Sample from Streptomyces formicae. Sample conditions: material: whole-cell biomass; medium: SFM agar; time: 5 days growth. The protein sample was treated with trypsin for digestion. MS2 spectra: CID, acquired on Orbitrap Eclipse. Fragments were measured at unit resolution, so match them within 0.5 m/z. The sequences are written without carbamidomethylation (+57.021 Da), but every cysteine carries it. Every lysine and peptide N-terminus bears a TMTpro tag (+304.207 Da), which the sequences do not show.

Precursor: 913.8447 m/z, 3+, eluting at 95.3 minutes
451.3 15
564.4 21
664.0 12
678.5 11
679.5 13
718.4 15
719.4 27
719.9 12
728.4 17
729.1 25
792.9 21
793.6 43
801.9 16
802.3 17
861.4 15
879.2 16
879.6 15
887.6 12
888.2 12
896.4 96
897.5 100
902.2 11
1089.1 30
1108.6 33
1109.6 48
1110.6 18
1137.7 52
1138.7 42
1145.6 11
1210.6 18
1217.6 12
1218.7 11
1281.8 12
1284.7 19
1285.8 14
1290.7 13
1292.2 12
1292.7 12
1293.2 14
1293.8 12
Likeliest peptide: AVVGIEAGTDHTFPFTIDIK (prob. 90%)
Modified residues: only the fixed ones
Formula: C114[13C]14H201N25[15N]4O36
Precursor error: -0.6 ppm
Share of listed intensity explained: 31%
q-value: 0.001
Source protein: endopeptidase La (KY5_5324, A0A291QFF9)
Location: 220-239
Taxon: Streptomyces formicae
Residues whose order the peaks leave open: A1-D10, H11-T12, P14-I17
Assignments: 451.3: y1, 564.4: y2, 679.5: y3, 719.4: b12-H2O++, 728.4: b12++, 792.9: b13-H2O++, 802.3: b13++, 1137.7: y7, 1138.7: y7 isotope, 1217.6: b10, 1218.7: b10 isotope, 1284.7: y8, 1285.8: y8 isotope